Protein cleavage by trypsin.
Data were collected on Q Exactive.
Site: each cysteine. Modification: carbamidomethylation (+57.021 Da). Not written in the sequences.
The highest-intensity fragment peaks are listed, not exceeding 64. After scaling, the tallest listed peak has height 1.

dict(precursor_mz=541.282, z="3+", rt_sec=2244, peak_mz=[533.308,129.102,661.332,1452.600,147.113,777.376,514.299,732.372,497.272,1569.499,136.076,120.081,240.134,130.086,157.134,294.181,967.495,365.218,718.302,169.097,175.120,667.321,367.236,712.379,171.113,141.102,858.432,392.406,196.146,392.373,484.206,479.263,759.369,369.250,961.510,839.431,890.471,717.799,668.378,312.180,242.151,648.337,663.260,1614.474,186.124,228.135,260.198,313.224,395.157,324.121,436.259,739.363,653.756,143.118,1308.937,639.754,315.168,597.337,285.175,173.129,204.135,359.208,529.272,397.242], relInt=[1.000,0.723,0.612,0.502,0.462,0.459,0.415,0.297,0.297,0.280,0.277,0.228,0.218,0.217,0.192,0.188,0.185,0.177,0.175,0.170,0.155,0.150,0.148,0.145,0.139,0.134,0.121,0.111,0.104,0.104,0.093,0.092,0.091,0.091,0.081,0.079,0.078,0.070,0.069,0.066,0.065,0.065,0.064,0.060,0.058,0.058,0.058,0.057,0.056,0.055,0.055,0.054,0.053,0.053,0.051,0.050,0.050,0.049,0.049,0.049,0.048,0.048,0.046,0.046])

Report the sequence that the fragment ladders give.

Precursor (3+) at m/z 541.282: neutral mass 1620.824 Da.

The y-ion series, read from the C-terminus, with a start of 19.018 (water plus a proton):
y1 147.113: +128.095 = K
y2 294.181: +147.068 = F
y3 365.218: +71.037 = A
y4 436.259: +71.041 = A
y5 533.308: +97.049 = P
y6 648.337: +115.029 = D
y7 777.376: +129.039 = E
y8 890.471: +113.095 = L/I
y9 961.510: +71.039 = A
What is left from the last y ion to MH+: 660.32 = a stretch of undetermined residues

b series | from N-terminus | start H+ (1.007):
b 313.224: +312.217 = possibly R + R
b 514.299: +201.075 = a mass that would fit N + S
b 661.332: +147.033 = M(+15.99)
b 732.372: +71.040 = A

Combined: (312.217 Da)(201.075 Da)M(+15.99)ALEDPAAFK. These steps give only the mass of each gap. L is written for L/I.

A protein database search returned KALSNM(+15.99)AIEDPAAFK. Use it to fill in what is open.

KAL accounts for the 312.217 gap (calc. 312.216).
SN accounts for the 201.075 gap (calc. 201.075).
Peptide mass: 1620.818 Da (calculated).

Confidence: confident, 99%
Fragment ions: F immonium 120.081, y1-H2O 129.102, y1-NH3 130.086, internal PA-CO 141.102, y1 147.113, internal PA 169.097, internal PAA 240.134, y2 294.181, b3 313.224, internal LSN 315.168, y3 365.218, y4 436.259, b5-NH3 497.272, b5 514.299, y5 533.308, b6-CH4SO 597.337, y6 648.337, b6 661.332, b7-CH4SO 668.378, b7 732.372, y7-H2O 759.369, y7 777.376, y8 890.471, y9 961.510